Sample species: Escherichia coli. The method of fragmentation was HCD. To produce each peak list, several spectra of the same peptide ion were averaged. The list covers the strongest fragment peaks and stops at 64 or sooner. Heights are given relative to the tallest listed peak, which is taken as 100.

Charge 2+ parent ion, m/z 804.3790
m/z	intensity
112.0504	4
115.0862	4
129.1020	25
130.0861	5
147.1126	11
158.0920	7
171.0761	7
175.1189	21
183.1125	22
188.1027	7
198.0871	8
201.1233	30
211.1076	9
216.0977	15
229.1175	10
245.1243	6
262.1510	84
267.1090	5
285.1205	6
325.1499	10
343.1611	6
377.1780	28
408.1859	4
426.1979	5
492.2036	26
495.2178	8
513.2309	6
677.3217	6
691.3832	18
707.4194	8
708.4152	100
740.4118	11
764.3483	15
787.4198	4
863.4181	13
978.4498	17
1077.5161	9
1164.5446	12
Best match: EVNTSVDVSGKN[+0.9840]DSR
Estimated probability: 0.99
Molecular formula: C63H106N20O29
Intensity explained: 59%
Residues whose order the peaks leave open: E1-V2, G10-K11
Interpreted peaks: 175.12 = y1 | 262.15 = y2 | 377.18 = y3 | 492.20 = y4 | 677.32 = y6 | 764.35 = y7 | 863.42 = y8 | 978.45 = y9 | 1077.52 = y10 | 1164.54 = y11 | 229.12 = b2 | 343.16 = b3 | 158.09 = y1-NH3 | 245.12 = y2-NH3 | 211.11 = b2-H2O | 325.15 = b3-H2O | 426.20 = b4-H2O | 513.23 = b5-H2O | 201.12 = a2 | 188.10 = NT-CO internal | 198.09 = NT-H2O internal | 216.10 = NT internal